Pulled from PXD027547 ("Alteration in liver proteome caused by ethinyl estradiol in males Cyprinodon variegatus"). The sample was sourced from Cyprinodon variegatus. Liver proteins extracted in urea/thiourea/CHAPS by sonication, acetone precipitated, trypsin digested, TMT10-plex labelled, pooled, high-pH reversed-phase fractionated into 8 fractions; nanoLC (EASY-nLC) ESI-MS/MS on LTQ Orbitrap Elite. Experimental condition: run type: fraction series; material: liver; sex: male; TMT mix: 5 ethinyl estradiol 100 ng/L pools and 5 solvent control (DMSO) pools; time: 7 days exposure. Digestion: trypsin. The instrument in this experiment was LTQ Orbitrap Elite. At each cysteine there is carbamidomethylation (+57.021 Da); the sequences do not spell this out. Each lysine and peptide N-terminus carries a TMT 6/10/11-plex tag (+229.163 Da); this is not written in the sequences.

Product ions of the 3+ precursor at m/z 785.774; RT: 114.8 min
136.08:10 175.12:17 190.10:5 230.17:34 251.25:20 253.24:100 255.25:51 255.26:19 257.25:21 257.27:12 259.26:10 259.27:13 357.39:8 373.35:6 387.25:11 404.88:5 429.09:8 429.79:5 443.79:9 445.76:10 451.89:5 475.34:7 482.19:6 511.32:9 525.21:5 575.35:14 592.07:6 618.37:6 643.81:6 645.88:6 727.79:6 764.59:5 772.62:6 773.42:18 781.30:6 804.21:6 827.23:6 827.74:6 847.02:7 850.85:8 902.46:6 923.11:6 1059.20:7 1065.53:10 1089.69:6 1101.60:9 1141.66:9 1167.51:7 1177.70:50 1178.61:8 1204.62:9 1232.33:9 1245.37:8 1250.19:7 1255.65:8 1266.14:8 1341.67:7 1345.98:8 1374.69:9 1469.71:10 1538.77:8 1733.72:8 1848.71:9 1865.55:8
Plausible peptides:
#1 DAKIYQIYEGTAQIQR (prob. 0.90)
Mods: only the fixed ones
Calculated monoisotopic mass: 2354.3000 Da
Backbone bonds with an ion: 7 of 15
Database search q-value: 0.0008
Protein: Acyl-CoA dehydrogenase medium chain (A0A3Q2EBZ6)
Position in protein: 234-249
Observed mass: 2354.300 Da
Assigned peaks: 136.08 = Imm-Y, 175.12 = y1, 230.17 = tag ion, 387.25 = b3(2+), 443.79 = b4(2+), 773.42 = y7, 902.46 = y8, 1065.53 = y9, 1177.70 = b6, 1178.61 = y10